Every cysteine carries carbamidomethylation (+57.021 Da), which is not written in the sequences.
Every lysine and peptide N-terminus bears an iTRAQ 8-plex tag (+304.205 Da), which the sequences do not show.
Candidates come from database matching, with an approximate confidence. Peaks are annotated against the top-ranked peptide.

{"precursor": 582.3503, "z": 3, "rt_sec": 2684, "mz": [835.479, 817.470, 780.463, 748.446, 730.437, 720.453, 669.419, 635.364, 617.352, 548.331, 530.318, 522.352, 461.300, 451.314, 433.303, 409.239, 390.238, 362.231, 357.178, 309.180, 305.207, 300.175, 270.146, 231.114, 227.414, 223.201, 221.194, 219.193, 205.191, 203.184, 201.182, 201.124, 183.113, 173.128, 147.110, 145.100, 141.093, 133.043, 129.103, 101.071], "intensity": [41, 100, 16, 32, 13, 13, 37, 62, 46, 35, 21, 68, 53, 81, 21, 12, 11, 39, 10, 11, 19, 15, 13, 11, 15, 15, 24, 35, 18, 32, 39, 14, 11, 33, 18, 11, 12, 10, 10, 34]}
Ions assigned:
101.071 imm. Q
173.128 int SL-CO
183.113 int SL-H2O
201.124 int SL
362.231 b1
433.303 a2
451.314 y1
461.300 b2
522.352 y2
530.318 b3-H2O
548.331 b3
617.352 b4-H2O
635.364 b4
669.419 y3
720.453 a5
730.437 b5-H2O
748.446 b5
817.470 b6-H2O
835.479 b6
Candidate: GVSSLSIQFAK (prob. 0.99)
PTMs: only the fixed ones | Formula: C65[13C]14H133N19[15N]2O22 | Calculated monoisotopic mass: 1744.0344 Da | Share of listed intensity explained: 68% | Bond coverage: 9 of 10 | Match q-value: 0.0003 | Residues the ladder does not order: I7-Q8

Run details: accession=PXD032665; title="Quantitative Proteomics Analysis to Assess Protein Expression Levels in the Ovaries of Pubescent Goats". Sample organism: Capra hircus. Experimental condition: strain: Anhui white goat; material: ovary; itraq mix: prepubertal and pubertal ovaries. The protease used was trypsin. Measured on Q Exactive HF.